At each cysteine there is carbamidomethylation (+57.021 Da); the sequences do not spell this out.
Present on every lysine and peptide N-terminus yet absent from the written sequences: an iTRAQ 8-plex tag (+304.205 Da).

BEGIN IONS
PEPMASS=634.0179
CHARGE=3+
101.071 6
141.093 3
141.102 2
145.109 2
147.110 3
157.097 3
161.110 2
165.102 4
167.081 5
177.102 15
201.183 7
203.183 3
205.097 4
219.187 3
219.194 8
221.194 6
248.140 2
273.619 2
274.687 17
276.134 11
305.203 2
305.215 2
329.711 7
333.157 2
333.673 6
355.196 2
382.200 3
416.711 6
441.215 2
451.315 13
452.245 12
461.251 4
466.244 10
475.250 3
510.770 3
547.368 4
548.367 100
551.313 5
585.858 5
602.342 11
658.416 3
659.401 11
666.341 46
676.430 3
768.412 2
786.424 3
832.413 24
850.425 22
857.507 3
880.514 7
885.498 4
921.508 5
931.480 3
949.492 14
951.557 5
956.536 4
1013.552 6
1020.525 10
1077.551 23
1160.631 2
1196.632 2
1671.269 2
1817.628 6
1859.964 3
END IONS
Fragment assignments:
451.32 y1 +K
548.37 y2 +P
274.69 y2^2
676.43 y3 +Q
880.51 y5 +GF
951.56 y6 +A
452.25 b1 +M[+15.9949]
551.31 b2 +V
666.34 b3 +D
850.43 b5 +PS
949.49 b6 +V
1020.53 b7 +A
1077.55 b8 +G
658.42 y3-18
659.40 y3-17
602.34 b3-64
786.42 b5-64
832.41 b5-18
885.50 b6-64
931.48 b6-18
956.54 b7-64
1013.55 b8-64
1160.63 b9-64
921.51 a6
177.10 internal GF-28
205.10 internal GF
248.14 internal FQ-28
276.13 internal FQ
333.16 internal GFQ
355.20 internal PSVA
101.07 Imm-Q
305.22 tag ion
Best match: M[+15.9949]VDPSVAGFQPK (confident)
Molecular formula: C71[13C]14H138N20[15N]2O24S
Monoisotopic mass: 1899.0385 Da
Bond coverage: 10 of 11
Precursor neutral mass: 1899.032 Da
Residues whose order the peaks leave open: P4-S5

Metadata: The sample was obtained from Phaeodactylum tricornutum. Sample conditions: material: cells; fraction: fraction 1. Source instrument: LTQ Orbitrap Velos.